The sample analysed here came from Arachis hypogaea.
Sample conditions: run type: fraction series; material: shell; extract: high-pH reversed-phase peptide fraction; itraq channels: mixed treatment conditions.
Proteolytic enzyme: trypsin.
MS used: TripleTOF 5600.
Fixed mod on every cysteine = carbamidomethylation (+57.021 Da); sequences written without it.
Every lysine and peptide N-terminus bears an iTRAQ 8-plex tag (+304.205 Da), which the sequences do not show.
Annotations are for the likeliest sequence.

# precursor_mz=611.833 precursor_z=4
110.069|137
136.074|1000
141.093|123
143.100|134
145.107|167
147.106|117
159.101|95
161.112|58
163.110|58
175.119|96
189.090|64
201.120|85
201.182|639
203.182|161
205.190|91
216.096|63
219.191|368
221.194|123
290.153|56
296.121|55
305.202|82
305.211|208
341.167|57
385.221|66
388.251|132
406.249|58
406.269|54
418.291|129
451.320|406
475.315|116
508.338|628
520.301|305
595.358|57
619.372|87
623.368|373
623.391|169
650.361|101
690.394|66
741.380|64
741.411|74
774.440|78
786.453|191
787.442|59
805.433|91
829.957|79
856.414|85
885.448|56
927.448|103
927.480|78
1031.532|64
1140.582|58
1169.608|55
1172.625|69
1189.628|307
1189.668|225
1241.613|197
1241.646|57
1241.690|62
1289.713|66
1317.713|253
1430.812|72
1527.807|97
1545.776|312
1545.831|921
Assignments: Y immonium at 136.074; b11+ at 1545.831; y2+ at 508.338; y1+ at 451.320; y3+ at 623.368; b2+ at 520.301; b9+ at 1317.713; b8+ at 1189.668; tag ion at 305.211; b9-H2O++ at 650.361; b11-H2O+ at 1527.807; b5+ at 805.433; b3+ at 619.372; b12++ at 829.957; b10+ at 1430.812; b8-NH3+ at 1172.625; internal-DRL at 385.221; a9+ at 1289.713
Best hit: TNVADRLDQLDIYDGK, probability 0.99
Chemical formula: C92[13C]14H174N28[15N]2O35
Theoretical neutral mass: 2443.3168 Da
Explained intensity: 48%
Bonds covered: 11 of 15
Measured neutral mass: 2443.303 Da
Order taken from the database: T1-N2, A4-D5, R6-D8